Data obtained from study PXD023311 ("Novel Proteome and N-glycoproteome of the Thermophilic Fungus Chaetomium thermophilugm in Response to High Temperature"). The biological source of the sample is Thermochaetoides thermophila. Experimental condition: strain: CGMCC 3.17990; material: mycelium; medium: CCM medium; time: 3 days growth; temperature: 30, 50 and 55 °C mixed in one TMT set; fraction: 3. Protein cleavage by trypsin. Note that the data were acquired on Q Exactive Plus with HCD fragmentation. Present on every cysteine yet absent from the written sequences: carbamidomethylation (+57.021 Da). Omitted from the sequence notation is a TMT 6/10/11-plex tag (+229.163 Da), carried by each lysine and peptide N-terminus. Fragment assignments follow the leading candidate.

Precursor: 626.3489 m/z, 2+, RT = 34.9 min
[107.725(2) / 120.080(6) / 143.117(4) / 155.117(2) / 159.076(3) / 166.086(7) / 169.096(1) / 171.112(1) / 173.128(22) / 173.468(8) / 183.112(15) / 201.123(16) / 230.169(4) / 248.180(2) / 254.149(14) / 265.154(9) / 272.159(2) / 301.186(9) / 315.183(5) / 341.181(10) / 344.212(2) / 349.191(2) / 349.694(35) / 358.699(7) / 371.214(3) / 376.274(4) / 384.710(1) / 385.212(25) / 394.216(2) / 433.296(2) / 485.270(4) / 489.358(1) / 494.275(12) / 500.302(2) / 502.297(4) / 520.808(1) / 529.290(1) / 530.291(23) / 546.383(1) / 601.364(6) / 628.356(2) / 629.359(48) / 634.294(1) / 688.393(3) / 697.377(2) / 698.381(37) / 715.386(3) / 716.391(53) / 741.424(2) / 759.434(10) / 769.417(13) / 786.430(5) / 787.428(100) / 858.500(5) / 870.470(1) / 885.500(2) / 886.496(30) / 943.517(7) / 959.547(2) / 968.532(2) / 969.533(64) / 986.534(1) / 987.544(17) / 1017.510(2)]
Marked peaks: {"y1 +F": 166.086, "y2 +V": 265.154, "b2 +GG": 344.212, "b3 +W": 530.291, "b4 +V": 629.359, "b5 +S": 716.391, "b6 +A": 787.428, "b7 +V": 886.496, "b8 +T": 987.544, "b5-18": 698.381, "b6-18": 769.417, "b8-18": 969.533, "a3": 502.297, "a4": 601.364, "a5": 688.393, "a6": 759.434, "a7": 858.500, "a8": 959.547, "AV-28 internal": 143.117, "SA internal": 159.076, "AV internal": 171.112, "VT-28 internal": 173.128, "VT-18 internal": 183.112, "VT internal": 201.123, "AVT-18 internal": 254.149, "AVT internal": 272.159, "immonium F": 120.080, "whole tag": 230.169}
Match: GGWVSAVTVF - near certain, 99%
Formula: C57[13C]4H91N12[15N]O15
Precursor error: -2.4 ppm
Matched intensity: 75%
Bonds covered: 8 of 9
Species: Chaetomium thermophilum
Neutral mass: 1250.683 Da
Residues the ladder does not order: G1-G2